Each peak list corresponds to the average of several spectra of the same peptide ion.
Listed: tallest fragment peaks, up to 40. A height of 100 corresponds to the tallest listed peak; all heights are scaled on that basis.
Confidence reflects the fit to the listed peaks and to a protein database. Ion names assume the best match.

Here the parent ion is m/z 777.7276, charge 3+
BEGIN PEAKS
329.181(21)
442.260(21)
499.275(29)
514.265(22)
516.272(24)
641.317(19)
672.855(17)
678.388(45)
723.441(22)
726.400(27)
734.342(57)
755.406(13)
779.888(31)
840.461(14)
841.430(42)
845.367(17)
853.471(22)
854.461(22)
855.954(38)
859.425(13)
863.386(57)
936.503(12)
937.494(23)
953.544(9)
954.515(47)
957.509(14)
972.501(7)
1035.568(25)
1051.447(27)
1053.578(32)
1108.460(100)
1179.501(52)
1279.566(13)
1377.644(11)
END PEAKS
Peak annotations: 329.181 is b3, 442.260 is b4, 499.275 is b5, 516.272 is y5, 726.400 is b7, 734.342 is y7, 841.430 is b8, 845.367 is y8-H2O, 863.386 is y8, 936.503 is b9-H2O, 937.494 is b9-NH3, 954.515 is b9, 1035.568 is b10-H2O, 1051.447 is y10, 1053.578 is b10, 1108.460 is y11, 1179.501 is y12, 1377.644 is y14
Interpretation: SIQLGINDIVVAGGMESMSNAPK
Confidence: 0.99
Could also be: n/a
Mods: none
Elemental formula: C98H167N27O34S2
Matched intensity: 66%
Cleavages seen: 13 of 22
Residues whose order the peaks leave open: S1-Q3, I6-N7, G14-M15, S17-M18, S19-K23

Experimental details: Organism: Zea mays. Fragmentation mode: CID.